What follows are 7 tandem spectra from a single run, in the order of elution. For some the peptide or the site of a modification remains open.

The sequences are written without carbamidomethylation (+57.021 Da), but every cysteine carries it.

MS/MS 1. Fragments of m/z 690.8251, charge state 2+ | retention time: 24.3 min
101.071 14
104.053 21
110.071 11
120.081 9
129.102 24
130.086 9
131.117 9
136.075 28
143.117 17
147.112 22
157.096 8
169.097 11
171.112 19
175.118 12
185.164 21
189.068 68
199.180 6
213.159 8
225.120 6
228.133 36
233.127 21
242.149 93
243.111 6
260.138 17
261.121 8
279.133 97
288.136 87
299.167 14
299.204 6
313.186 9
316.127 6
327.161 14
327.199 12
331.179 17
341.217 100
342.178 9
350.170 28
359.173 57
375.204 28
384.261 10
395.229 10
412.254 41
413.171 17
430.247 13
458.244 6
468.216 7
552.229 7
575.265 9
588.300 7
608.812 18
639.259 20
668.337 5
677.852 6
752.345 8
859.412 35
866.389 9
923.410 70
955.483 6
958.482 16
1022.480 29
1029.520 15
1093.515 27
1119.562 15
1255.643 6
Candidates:
#1 MGVAVGNLSM[+15.9949]EEK (prob. 0.99)
PTMs: oxidation on M10
Monoisotopic mass: 1379.6425 Da
Backbone bonds with an ion: 9 of 12
Labelled peaks:
mz,ion
104.053,imm(M)
129.102,y1-H2O
130.086,y1-NH3
147.112,y1
189.068,b2
228.133,int GVA
260.138,a3
288.136,b3
327.199,int GVAV
331.179,a4
342.178,int AVGN
359.173,b4
430.247,a5
458.244,b5
552.229,y4
575.265,y5-CH4SO
639.259,y5
752.345,y6
859.412,y8-CH4SO
866.389,y7
923.410,y8
958.482,y9-CH4SO
1022.480,y9
1029.520,y10-CH4SO
1093.515,y10

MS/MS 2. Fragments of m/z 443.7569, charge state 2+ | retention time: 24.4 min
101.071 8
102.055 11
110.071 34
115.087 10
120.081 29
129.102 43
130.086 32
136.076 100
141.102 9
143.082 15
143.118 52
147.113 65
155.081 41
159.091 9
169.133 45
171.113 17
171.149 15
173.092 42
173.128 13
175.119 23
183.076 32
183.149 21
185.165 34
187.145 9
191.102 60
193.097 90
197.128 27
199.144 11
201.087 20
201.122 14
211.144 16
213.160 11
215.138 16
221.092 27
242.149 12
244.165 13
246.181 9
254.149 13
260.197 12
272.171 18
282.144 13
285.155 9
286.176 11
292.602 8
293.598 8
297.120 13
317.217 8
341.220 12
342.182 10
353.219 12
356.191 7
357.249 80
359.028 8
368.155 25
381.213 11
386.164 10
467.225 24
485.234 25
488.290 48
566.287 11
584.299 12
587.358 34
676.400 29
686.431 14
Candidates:
#1 EAVVMPIK (prob. 0.99)
PTMs: none
Monoisotopic mass: 885.4994 Da
Backbone bonds with an ion: 6 of 7
Labelled peaks:
mz,ion
102.055,a1
129.102,y1-H2O
130.086,y1-NH3
147.113,y1
173.092,a2
183.076,b2-H2O
201.087,b2
260.197,y2
282.144,b3-H2O
342.182,int MPI
357.249,y3
381.213,b4-H2O
488.290,y4
587.358,y5
686.431,y6

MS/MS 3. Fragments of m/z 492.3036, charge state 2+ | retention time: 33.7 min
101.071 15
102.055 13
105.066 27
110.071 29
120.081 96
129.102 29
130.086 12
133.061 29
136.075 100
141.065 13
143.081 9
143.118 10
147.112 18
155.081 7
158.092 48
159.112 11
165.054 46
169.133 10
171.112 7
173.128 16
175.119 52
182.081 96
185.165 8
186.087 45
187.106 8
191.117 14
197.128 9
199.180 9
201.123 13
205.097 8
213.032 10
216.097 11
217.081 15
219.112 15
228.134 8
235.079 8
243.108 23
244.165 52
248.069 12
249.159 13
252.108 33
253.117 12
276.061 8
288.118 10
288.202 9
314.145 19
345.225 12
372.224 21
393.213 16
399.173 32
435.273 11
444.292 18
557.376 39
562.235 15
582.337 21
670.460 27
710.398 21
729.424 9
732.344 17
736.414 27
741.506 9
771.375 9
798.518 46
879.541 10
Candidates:
#1 NAGAILVLGR (prob. 0.70)
#2 NAGAILVIGR (prob. 0.30)
Leucine and isoleucine cannot be told apart here.
Labelled peaks for the leading candidate:
mz,ion
158.092,a2
175.119,y1
186.087,b2
243.108,b3
314.145,b4
345.225,y3
444.292,y4
557.376,y5
670.460,y6
798.518,y8

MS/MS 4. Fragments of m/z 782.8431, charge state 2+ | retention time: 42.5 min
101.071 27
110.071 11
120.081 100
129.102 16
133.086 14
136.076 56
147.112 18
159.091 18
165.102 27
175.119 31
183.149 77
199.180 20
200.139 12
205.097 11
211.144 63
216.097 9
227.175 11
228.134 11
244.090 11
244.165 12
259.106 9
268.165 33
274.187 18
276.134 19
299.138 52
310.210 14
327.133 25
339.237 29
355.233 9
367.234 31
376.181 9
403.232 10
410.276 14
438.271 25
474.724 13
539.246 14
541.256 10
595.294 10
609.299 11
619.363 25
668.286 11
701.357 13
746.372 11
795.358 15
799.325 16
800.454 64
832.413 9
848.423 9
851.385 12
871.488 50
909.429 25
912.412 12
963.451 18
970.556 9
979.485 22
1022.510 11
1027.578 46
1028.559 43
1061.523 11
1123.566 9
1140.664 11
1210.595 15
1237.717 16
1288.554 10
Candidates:
#1 FQDNFLMEYNDK as its M+1 isotope (prob. 0.95)
PTMs: none
Monoisotopic mass: 1562.6711 Da
Backbone bonds with an ion: 7 of 11
Labelled peaks:
mz,ion
101.071,imm(Q)
120.081,imm(F)
129.102,y1-H2O
136.076,imm(Y)
147.112,y1
259.106,b2-NH3
276.134,b2
376.181,y3
539.246,y4
668.286,y5
799.325,y6
912.412,y7
1288.554,y10

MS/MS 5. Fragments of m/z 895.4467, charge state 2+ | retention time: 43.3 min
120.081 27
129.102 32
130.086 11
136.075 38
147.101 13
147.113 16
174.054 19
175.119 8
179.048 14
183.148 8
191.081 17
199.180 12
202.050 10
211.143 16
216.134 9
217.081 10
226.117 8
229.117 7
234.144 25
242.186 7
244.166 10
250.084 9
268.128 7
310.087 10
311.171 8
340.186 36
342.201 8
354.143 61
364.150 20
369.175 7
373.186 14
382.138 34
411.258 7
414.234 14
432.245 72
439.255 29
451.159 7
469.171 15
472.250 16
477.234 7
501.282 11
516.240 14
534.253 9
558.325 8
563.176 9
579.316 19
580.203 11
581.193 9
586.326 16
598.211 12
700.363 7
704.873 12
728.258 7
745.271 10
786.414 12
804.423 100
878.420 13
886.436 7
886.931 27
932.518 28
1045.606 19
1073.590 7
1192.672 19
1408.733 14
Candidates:
#1 W[+31.9898]YSEFLKPQFPTSK (prob. 0.90)
PTMs: dioxidation on W1
Monoisotopic mass: 1788.8723 Da
Backbone bonds with an ion: 11 of 13
Labelled peaks:
mz,ion
120.081,imm(F)
129.102,y1-H2O
130.086,y1-NH3
136.075,imm(Y)
147.113,y1
191.081,a1
216.134,y2-H2O
217.081,int SE
226.117,int PQ
234.144,y2
242.186,int LK
354.143,a2
364.150,int SEF
373.186,int PQF
382.138,b2
414.234,y4-H2O
432.245,y4
451.159,b3-H2O
469.171,b3
477.234,int SEFL
501.282,int KPQF
579.316,y5
580.203,b4-H2O
598.211,b4
704.873,y12 2+
745.271,b5
786.414,y13 2+
804.423,y7
886.436,precursor-H2O 2+
886.931,precursor-NH3 2+
932.518,y8
1045.606,y9
1192.672,y10
1408.733,y12

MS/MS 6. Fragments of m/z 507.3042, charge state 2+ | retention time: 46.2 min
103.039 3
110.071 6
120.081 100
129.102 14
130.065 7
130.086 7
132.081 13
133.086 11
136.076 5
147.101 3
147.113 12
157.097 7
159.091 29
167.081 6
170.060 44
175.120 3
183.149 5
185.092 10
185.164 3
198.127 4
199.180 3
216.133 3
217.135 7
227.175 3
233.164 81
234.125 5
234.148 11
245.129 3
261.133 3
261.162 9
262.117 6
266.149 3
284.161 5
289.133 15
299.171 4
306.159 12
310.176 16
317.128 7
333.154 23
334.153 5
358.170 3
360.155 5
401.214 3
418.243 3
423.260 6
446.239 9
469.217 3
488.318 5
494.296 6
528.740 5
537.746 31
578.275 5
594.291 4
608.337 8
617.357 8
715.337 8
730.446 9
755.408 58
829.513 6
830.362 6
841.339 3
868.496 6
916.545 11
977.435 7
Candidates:
#1 PSVLESLIR (prob. 0.90)
PTMs: none
Monoisotopic mass: 1012.5917 Da
Backbone bonds with an ion: 6 of 8
Labelled peaks:
mz,ion
157.097,a2
167.081,b2-H2O
175.120,y1
185.092,b2
266.149,b3-H2O
284.161,b3
488.318,y4
617.357,y5
730.446,y6
829.513,y7
916.545,y8

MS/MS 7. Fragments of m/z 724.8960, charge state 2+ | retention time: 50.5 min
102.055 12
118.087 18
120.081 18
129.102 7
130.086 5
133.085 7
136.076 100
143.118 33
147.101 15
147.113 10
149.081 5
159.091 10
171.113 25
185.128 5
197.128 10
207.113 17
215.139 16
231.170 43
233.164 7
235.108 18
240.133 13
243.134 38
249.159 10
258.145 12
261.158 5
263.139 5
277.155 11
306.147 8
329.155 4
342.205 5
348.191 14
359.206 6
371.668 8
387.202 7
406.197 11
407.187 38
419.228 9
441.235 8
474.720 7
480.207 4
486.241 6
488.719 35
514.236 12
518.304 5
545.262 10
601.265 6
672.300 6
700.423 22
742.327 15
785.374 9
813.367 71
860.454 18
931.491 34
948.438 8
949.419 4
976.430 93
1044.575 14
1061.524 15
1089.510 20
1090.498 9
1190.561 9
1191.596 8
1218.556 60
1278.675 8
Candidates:
#1 AVSFLACPTELIK (prob. 0.99)
PTMs: only the fixed ones
Monoisotopic mass: 1447.7745 Da
Backbone bonds with an ion: 7 of 12
Labelled peaks:
mz,ion
102.055,imm(E)
120.081,imm(F)
129.102,y1-H2O
130.086,y1-NH3
143.118,a2
147.113,y1
171.113,b2
240.133,b3-H2O
258.145,b3
342.205,y6-NH3 2+
348.191,int SFL
387.202,b4-H2O
419.228,int SFLA
441.235,int PTEL
700.423,y6
860.454,y7
931.491,y8
1044.575,y9
1278.675,y11

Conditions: The sample was prepared from Arabidopsis thaliana. The sample: material: anthers; time: flower stage 12-15; genotype: QQS overexpression (35S:QQS-GFP); extract: anti-GFP immunoprecipitation. The digesting enzyme was trypsin. These are HCD spectra acquired on LTQ.